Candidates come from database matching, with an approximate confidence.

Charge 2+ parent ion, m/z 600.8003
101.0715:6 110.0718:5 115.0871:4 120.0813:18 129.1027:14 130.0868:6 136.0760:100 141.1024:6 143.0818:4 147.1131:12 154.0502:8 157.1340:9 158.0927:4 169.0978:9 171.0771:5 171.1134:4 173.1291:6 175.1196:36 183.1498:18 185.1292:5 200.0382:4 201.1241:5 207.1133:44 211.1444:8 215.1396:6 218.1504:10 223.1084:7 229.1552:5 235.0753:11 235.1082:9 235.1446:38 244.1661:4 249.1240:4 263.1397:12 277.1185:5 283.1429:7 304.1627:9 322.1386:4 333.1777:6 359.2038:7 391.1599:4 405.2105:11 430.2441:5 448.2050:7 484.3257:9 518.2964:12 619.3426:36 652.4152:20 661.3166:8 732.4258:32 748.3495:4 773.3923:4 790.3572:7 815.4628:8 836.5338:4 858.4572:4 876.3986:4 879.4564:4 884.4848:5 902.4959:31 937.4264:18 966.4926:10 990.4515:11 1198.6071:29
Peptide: PLNQESVEER
Match probability: 0.50
Alternatives: something else 0.50
Measured neutral mass: 1199.586 Da
Assigned peaks: imm(Q) at 101.0715 | y1-17 at 158.0927 | y1 at 175.1196 | a2 at 183.1498 | b2 at 211.1444 | y2 at 304.1627 | y6 at 748.3495 | y8 at 990.4515

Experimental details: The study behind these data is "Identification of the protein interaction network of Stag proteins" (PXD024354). Origin (species): Homo sapiens. Sample conditions: strain: HCT116 RAD21-mAID-mClover OsTIR1; material: chromatin-bound protein immunoprecipitate. Proteins were subjected to digestion with trypsin. The data come from Q Exactive. Charge deconvolution was applied to those fragments whose charge was readable.